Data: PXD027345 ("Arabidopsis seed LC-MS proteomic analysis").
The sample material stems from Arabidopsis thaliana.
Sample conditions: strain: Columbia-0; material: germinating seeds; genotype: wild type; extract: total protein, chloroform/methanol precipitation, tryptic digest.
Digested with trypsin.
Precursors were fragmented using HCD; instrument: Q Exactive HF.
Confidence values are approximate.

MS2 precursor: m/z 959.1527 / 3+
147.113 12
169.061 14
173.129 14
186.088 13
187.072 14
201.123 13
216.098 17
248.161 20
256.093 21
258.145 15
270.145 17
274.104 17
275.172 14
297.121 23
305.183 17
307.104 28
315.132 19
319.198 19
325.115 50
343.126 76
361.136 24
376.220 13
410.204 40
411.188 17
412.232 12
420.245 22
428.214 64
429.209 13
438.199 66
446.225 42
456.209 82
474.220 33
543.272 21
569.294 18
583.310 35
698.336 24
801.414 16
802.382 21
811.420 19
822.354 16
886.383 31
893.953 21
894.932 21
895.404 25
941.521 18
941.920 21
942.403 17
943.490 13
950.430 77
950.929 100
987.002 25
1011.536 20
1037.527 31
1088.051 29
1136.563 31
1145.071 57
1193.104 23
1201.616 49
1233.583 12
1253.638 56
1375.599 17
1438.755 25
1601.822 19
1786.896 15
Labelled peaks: y(1) +K (147.11) | y(2) +T (248.16) | y(3) +A (319.20) | y(4) +T (420.25) | y(5) +Y (583.31) | y(6) +D (698.34) | y(7) +L (811.42) | y(9) +SL (1011.54) | y(12) +GNA (1253.64) | y(13) +K[+57.0215] (1438.76) | y(14) +Y (1601.82) | y(14)++ (801.41) | y(16) +NA (1786.90) | y(16)++ (893.95) | y(17)++ +V (943.49) | y(18)++ +S (987.00) | y(19)++ +T (1037.53) | y(20)++ +T (1088.05) | y(21)++ +N (1145.07) | y(22)++ +I (1201.62) | b(2) +EG (187.07) | b(3) +S (274.10) | b(4) +S (361.14) | b(5) +I (474.22) | y(21)-NH3++ (1136.56) | y(22)-NH3++ (1193.10) | b(2)-H2O (169.06) | b(3)-H2O (256.09) | b(4)-H2O (343.13) | b(5)-H2O (456.21) | b(6)-H2O (569.29) | a(5) (446.23) | internal SI-CO (173.13) | internal NA (186.09) | internal SI (201.12) | internal NT (216.10)
Interpretation: EGSSIINTTSVNAYK[+57.0215]GNASLLDYTATK
Reliability: leaning, 75%
Competing matches: none of these (doubtful, 25%)
Precursor neutral mass: 2874.436 Da